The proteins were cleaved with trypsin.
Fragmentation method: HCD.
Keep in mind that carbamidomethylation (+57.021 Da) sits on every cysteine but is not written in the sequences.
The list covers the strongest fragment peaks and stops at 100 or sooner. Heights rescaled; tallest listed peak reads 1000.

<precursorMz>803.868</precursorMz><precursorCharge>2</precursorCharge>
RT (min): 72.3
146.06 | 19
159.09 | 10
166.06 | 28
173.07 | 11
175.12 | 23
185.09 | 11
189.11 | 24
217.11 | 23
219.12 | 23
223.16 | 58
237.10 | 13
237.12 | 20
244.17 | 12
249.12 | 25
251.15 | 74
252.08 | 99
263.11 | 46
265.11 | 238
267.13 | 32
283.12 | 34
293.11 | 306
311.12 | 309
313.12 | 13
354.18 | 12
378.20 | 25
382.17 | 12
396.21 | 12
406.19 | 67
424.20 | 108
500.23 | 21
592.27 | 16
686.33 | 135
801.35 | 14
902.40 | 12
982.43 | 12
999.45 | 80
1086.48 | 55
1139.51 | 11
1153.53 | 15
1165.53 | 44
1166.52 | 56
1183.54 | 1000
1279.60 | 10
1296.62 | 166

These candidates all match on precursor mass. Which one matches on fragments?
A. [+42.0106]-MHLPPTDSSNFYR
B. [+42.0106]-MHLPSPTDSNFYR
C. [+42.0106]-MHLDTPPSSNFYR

Option B.

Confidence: 99%
Assigned peaks: {"y10": 1183.54, "b2": 311.12, "b2-18": 293.11, "y11": 1296.62, "y5": 686.33, "b3": 424.20, "y8": 999.45, "int HL": 251.15, "b3-18": 406.19, "int HL-28": 223.16, "y10-17": 1166.52, "y9": 1086.48, "y10-18": 1165.53, "a2": 283.12, "y1": 175.12, "y8(2+)": 500.23, "a1": 146.06, "y10(2+)": 592.27, "y6": 801.35, "a3": 396.21, "y7": 902.40, "y8-17": 982.43, "int PS": 185.09, "y11-17": 1279.60}